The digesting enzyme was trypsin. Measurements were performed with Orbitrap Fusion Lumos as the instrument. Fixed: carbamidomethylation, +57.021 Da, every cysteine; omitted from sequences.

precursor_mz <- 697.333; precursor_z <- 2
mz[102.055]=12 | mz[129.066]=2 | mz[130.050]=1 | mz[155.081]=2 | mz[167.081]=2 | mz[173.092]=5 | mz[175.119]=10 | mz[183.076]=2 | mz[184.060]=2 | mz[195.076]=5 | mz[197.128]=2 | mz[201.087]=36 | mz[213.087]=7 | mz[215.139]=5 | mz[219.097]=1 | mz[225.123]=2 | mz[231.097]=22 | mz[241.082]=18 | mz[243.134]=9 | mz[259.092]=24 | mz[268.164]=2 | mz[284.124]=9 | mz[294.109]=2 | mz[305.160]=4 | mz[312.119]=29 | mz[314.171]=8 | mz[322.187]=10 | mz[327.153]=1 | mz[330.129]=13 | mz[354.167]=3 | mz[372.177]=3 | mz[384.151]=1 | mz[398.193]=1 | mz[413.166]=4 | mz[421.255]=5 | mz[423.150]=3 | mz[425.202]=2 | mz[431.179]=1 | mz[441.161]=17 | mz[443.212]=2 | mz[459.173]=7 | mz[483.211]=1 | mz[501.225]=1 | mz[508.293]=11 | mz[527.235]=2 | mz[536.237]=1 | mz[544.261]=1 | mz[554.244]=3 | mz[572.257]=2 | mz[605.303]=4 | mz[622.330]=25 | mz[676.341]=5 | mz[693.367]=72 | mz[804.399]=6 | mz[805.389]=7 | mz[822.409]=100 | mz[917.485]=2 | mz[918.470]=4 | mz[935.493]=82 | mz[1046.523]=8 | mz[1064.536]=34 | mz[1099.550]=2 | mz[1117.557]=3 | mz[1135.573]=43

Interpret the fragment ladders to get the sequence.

Taking the precursor at m/z 697.333 with its charge of 2+, we get a neutral mass of 1392.651 Da.

y series read C-terminus first; origin at water plus a proton (19.018):
y1 175.119: +156.101 = R
y2 322.187: +147.068 = F
y3 421.255: +99.068 = V
y5 622.330: +201.075 = a gap that fits N + S (order open)
y6 693.367: +71.037 = A
y7 822.409: +129.042 = E
y8 935.493: +113.084 = L/I
y9 1064.536: +129.043 = E
y10 1135.573: +71.037 = A
Delta mass, final y ion to intact peptide (MH+): 258.09 = tentatively E + E

b series, read from the N-terminus, beginning at a proton (1.007):
b2 259.092: +258.085 = tentatively E + E
b3 330.129: +71.037 = A
b4 459.173: +129.044 = E
b5 572.257: +113.084 = L/I

From these steps alone: {258.085}AELEA{201.075}VFR. L is written for L/I.

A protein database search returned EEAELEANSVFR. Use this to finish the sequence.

258.085 Da is EE, whose residues add up to 258.085.
201.075 Da is NS, whose residues add up to 201.075.
Whole peptide: calculated 1392.652 Da, measured 1392.651.

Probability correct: 0.99
Fragment assignments:
175.119 y1
322.187 y2
421.255 y3
622.330 y5
693.367 y6
822.409 y7
935.493 y8
1064.536 y9
1135.573 y10
259.092 b2
330.129 b3
459.173 b4
572.257 b5
305.160 y2-NH3
605.303 y5-NH3
676.341 y6-NH3
804.399 y7-H2O
805.389 y7-NH3
917.485 y8-H2O
918.470 y8-NH3
1046.523 y9-H2O
1117.557 y10-H2O
241.082 b2-H2O
312.119 b3-H2O
441.161 b4-H2O
554.244 b5-H2O
102.055 a1
231.097 a2
431.179 a4
544.261 a5
173.092 EA-CO internal
183.076 EA-H2O internal
201.087 EA internal
215.139 EL-CO internal
225.123 EL-H2O internal
243.134 EL internal
314.171 AEL internal
354.167 ELE-H2O internal
372.177 ELE internal
443.212 EAEL internal